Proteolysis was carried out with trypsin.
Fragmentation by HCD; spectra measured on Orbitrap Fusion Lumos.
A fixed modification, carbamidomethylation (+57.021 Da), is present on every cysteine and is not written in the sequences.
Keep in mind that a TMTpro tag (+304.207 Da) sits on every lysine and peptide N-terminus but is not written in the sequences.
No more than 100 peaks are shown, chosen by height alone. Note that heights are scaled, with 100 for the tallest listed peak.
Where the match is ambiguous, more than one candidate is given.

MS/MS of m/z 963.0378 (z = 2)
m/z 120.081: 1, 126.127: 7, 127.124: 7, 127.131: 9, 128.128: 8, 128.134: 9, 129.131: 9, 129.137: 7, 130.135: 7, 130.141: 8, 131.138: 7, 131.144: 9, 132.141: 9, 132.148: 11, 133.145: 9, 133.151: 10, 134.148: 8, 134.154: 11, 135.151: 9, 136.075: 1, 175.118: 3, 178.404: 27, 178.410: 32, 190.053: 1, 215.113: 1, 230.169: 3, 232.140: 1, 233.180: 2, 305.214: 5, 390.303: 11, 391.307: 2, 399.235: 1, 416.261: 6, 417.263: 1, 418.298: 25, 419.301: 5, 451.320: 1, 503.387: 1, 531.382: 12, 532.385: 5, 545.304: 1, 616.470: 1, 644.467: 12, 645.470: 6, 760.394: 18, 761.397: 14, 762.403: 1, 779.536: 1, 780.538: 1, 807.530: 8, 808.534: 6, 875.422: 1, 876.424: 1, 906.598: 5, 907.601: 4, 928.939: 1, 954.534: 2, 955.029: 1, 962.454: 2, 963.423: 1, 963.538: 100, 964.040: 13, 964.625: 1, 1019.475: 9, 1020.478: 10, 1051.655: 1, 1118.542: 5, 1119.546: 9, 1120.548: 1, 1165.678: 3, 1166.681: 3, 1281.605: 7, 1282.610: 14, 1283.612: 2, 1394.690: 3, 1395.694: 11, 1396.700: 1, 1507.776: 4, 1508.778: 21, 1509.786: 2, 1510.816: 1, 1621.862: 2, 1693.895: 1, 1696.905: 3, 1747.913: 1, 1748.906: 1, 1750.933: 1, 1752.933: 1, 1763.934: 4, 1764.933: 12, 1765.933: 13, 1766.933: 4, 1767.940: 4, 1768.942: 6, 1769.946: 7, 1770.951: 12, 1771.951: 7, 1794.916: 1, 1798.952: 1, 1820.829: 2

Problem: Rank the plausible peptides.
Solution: ILLYVGSDSQEALGR (prob. 0.99)

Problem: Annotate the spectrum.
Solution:
- tag reporter, 126.127
- tag reporter, 127.124
- tag reporter, 127.131
- tag reporter, 128.128
- tag reporter, 128.134
- tag reporter, 129.131
- tag reporter, 129.137
- tag reporter, 130.135
- tag reporter, 130.141
- tag reporter, 131.138
- tag reporter, 131.144
- tag reporter, 132.141
- tag reporter, 132.148
- tag reporter, 133.145
- tag reporter, 133.151
- tag reporter, 134.148
- tag reporter, 134.154
- tag reporter, 135.151
- immonium Y, 136.075
- y1, 175.118
- y2-NH3, 215.113
- y2, 232.140
- tag ion, 305.214
- a1, 390.303
- a1 M+1, 391.307
- y4-NH3, 399.235
- y4, 416.261
- y4 M+1, 417.263
- b1, 418.298
- b1 M+1, 419.301
- a2, 503.387
- b2, 531.382
- b2 M+1, 532.385
- y5, 545.304
- a3, 616.470
- b3, 644.467
- b3 M+1, 645.470
- y7, 760.394
- y7 M+1, 761.397
- y7 M+2, 762.403
- a4, 779.536
- b4, 807.530
- b4 M+1, 808.534
- y8, 875.422
- b5, 906.598
- b5 M+1, 907.601
- y10, 1019.475
- y10 M+1, 1020.478
- y11, 1118.542
- b8, 1165.678
- b8 M+1, 1166.681
- y12, 1281.605
- y13, 1394.690
- y14, 1507.776

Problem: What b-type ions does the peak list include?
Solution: b1, b2, b3, b4, b5 and b8.

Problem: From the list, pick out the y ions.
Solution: y1, y2, y4, y5, y7, y8, y10, y11, y12, y13 and y14.

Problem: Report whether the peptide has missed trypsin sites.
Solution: None.